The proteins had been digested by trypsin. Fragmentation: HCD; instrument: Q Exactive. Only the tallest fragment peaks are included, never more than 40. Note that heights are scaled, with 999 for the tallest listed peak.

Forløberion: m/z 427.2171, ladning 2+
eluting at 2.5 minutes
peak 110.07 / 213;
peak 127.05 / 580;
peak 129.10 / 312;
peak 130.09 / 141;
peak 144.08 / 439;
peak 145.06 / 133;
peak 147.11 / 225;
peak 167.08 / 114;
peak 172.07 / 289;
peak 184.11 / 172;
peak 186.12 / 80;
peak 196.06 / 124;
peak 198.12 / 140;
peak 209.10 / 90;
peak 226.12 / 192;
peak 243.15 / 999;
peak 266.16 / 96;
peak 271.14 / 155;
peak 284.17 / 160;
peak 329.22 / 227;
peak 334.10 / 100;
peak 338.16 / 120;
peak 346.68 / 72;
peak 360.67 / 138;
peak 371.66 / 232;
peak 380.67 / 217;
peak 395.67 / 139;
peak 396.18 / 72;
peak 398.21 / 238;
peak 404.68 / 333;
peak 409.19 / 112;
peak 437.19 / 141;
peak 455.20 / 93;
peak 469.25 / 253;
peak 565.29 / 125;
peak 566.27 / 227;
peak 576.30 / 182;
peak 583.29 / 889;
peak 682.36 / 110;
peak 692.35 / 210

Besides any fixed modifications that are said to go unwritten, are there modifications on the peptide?
Yes, the peptide carries carbamidomethylation on the N-terminus.

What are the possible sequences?
(+57.02)-NVNAGGHK 90%

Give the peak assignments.
147.11 y1; 284.17 y2; 398.21 y4; 469.25 y5; 583.29 y6; 682.36 y7; 172.07 b1; 271.14 b2; 129.10 y1-H2O; 130.09 y1-NH3; 266.16 y2-H2O; 566.27 y6-NH3; 144.08 a1; 243.15 a2; 110.07 immonium H

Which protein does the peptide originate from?
Non-selective voltage-gated ion channel VDAC1 (VDAC1, P21796, Homo sapiens), residues 267 to 274 (not unique: other genes encoding it, 1).